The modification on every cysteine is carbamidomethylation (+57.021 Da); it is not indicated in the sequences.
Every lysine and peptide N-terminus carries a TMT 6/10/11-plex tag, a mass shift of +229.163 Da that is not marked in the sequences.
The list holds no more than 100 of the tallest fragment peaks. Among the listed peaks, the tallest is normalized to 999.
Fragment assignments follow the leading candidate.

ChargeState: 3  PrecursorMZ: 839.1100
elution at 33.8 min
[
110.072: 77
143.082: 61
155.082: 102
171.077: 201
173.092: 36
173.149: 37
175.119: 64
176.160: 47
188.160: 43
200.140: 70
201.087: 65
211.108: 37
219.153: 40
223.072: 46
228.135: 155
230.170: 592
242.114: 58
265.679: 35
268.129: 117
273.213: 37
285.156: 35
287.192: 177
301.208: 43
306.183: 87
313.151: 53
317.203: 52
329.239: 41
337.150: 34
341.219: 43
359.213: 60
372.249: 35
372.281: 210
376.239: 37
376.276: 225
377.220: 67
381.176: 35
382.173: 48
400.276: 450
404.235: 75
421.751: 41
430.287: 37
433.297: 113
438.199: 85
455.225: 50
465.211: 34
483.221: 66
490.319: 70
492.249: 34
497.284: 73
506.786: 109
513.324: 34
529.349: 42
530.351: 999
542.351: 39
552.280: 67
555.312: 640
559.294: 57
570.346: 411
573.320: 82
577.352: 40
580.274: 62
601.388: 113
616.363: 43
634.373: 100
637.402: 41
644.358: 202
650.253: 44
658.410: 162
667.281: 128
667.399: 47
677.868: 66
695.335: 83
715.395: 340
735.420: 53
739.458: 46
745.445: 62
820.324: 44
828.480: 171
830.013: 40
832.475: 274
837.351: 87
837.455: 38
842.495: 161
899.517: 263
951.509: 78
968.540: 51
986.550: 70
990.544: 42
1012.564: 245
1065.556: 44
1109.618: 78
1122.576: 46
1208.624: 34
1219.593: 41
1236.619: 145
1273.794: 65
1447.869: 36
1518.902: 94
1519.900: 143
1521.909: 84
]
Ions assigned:
mz,ion
376.28,y1 +K
433.30,y2 +G
490.32,y3 +G
577.35,y4 +S
634.37,y5 +G
735.42,y6 +T
832.48,y7 +P
990.54,y9 +GT
301.21,b1 +A
372.25,b2 +A
573.32,b5 +SGG
644.36,b6 +A
715.40,b7 +A
828.48,b8 +L
899.52,b9 +A
986.55,b10 +S
616.36,y5-H2O
359.21,y6-H2O++
559.29,y11-NH3++
555.31,b5-H2O
968.54,b10-H2O
273.21,a1
242.11,int(SPG)
313.15,int(ASPG)
230.17,whole tag
Proposed sequence: AASGGAALASPGPGSGSGTPTGSGGK - confident, 99%
Chemical formula: C99[13C]8H177N29[15N]2O38
Theoretical neutral mass: 2514.3080 Da
Mass error: +0.1 ppm
Explained intensity: 34%
Backbone bonds with an ion: 16 of 25
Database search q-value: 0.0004
Precursor neutral mass: 2514.308 Da
Order not fixed by the main ion series: S3-G5, P11-S17, G18-T19

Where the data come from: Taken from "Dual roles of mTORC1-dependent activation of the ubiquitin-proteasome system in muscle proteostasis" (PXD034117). organism=Mus musculus. The proteins were cleaved with trypsin. Run on Q Exactive HF.